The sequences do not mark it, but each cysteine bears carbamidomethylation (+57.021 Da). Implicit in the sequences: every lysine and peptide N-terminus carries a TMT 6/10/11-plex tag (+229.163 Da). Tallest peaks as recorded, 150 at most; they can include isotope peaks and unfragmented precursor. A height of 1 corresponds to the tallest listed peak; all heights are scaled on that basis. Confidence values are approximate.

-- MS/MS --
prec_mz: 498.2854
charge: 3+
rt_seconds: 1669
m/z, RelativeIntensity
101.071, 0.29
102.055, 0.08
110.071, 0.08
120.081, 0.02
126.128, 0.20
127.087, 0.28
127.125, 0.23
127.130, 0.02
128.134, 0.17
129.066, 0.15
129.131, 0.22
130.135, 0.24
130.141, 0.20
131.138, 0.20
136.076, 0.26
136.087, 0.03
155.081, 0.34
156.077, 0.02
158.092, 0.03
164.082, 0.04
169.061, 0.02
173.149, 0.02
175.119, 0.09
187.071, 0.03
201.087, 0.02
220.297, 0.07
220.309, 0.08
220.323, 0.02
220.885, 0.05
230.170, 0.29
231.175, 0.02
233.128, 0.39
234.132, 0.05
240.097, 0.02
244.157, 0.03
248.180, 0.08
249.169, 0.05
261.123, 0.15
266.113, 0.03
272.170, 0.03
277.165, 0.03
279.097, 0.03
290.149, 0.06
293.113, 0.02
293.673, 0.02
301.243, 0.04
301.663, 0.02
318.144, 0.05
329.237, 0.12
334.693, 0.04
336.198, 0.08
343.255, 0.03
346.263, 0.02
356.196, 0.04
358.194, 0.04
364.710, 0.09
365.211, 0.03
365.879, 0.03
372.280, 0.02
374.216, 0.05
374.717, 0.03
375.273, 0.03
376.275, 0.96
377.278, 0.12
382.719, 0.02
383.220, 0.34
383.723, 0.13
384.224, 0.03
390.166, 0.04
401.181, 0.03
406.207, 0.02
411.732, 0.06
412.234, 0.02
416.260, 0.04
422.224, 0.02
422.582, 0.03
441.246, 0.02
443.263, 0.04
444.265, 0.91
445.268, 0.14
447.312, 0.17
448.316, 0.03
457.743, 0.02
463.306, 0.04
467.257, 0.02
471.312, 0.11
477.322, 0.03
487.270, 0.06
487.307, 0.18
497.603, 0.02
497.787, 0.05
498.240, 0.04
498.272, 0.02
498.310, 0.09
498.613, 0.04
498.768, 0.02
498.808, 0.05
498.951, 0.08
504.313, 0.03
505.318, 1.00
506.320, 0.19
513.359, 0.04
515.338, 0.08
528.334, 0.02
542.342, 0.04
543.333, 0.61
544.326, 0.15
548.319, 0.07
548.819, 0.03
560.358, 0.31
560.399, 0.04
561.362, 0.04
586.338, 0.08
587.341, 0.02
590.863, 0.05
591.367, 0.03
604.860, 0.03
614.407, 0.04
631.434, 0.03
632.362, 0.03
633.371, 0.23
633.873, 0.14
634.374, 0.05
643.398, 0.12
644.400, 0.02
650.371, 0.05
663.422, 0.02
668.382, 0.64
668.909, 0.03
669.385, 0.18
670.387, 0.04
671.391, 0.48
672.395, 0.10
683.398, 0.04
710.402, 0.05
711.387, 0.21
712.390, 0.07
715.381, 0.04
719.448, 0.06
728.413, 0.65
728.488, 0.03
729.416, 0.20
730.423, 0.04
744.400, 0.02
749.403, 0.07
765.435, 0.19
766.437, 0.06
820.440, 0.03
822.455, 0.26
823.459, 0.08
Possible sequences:
1. VDVQGPYEK 99%
Modified residues: only the fixed ones; Molecular formula: C62[13C]8H111N13[15N]2O20; Monoisotopic mass: 1491.8339 Da; Mass error: +0.3 ppm; Cleavages seen: 8 of 8; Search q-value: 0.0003; Protein: Uncharacterized protein (DQK91_21755, A0A6P1ZDK0); Position in protein: 67-75; Species: Oceanidesulfovibrio marinus; Measured neutral mass: 1491.834 Da
Annotation: Imm-Q 101.07, Imm-E 102.06, reporter ion 126.13, int. GP-CO 127.09, reporter ion 127.13, reporter ion 127.13, reporter ion 128.13, reporter ion 129.13, reporter ion 130.14, reporter ion 130.14, reporter ion 131.14, Imm-Y 136.08, int. GP 155.08, cleaved tag 230.17, cleaved tag M+1 231.18, int. PY-CO 233.13, int. PY-CO M+1 234.13, y2-H2O++ 244.16, int. PY 261.12, int. YE 293.11, a1 301.24, int. GPY 318.14, b1 329.24, y3++ 334.69, y4-H2O++ 374.22, y4-H2O++ M+1 374.72, y1 376.28, y1 M+1 377.28, y4++ 383.22, y4++ M+1 383.72, y4++ M+2 384.22, int. PYE 390.17, y5++ 411.73, y5++ M+1 412.23, b2 444.27, b2 M+1 445.27, y2-H2O 487.31, y2 505.32, y2 M+1 506.32, a3 515.34, b3 543.33, a4 643.40, a4 M+1 644.40, y3-H2O 650.37, y3 668.38, y3 M+1 669.39, y3 M+2 670.39, b4 671.39, b4 M+1 672.40, b5-H2O 710.40, b5-NH3 711.39, b5-NH3 M+1 712.39, b5 728.41, b5 M+1 729.42, b5 M+2 730.42, y4 765.44, y4 M+1 766.44, y5 822.46, y5 M+1 823.46

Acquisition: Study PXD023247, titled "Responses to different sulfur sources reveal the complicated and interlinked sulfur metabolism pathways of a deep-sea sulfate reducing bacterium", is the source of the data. Organism of origin: Oceanidesulfovibrio marinus. Recorded for this sample: run type: fraction series; strain: CS1; material: cells. The digesting enzyme was trypsin. The measurements used Q Exactive Plus as the mass spectrometer and HCD for fragmentation.